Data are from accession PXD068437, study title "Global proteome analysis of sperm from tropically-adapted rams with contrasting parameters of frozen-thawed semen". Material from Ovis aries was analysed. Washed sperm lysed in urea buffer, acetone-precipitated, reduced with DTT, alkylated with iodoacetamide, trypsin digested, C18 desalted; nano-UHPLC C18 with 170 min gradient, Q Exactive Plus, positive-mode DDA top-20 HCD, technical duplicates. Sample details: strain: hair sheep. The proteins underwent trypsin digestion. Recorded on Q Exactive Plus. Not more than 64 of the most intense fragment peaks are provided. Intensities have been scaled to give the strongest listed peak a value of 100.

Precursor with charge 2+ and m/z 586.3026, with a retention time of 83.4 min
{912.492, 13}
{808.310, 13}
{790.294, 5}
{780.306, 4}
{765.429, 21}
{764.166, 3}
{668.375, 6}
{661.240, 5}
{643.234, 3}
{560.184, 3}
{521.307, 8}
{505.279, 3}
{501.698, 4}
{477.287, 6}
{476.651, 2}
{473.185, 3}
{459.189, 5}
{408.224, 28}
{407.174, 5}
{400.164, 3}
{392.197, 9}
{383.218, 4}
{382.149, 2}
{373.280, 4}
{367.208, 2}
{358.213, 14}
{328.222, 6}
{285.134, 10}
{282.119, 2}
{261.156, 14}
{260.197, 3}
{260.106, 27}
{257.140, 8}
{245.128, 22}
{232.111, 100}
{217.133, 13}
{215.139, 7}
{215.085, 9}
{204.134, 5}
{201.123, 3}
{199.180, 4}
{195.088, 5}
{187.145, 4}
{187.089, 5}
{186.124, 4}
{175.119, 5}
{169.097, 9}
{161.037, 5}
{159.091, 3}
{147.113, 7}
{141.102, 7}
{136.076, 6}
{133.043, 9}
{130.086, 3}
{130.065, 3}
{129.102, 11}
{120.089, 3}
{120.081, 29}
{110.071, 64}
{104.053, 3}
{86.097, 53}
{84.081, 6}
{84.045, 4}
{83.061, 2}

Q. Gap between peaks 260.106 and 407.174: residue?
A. gap=147.068; residue=phenylalanine (F); residue mass=147.068

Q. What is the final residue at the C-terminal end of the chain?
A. The residue is lysine (K).

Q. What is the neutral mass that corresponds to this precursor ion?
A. 1170.591 Da, found by subtracting 1.00728 from the m/z and multiplying the difference by 2.

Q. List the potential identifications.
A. C(cam)VFPFIFGGK - firm

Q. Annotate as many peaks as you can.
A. {"232.111": "a2", "86.097": "L/I immonium", "120.081": "F immonium", "408.224": "y4", "260.106": "b2", "245.128": "int. FP", "765.429": "y7", "261.156": "y3", "358.213": "int. PFI", "912.492": "y8", "217.133": "int. FP-28", "129.102": "y1-18", "133.043": "a1", "392.197": "int. FPF", "521.307": "y5", "147.113": "y1", "668.375": "y6", "84.081": "K-17 immonium", "407.174": "b3", "204.134": "y2", "383.218": "y7^2", "186.124": "y2-18", "130.086": "y1-17", "505.279": "int. FPFI"}

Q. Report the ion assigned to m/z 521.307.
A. m/z 521.307 is due to y5, that is, the last 5 residues (IFGGK), charge 1+.

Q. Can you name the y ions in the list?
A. y1, y2, y3, y4, y5, y6, y7 and y8.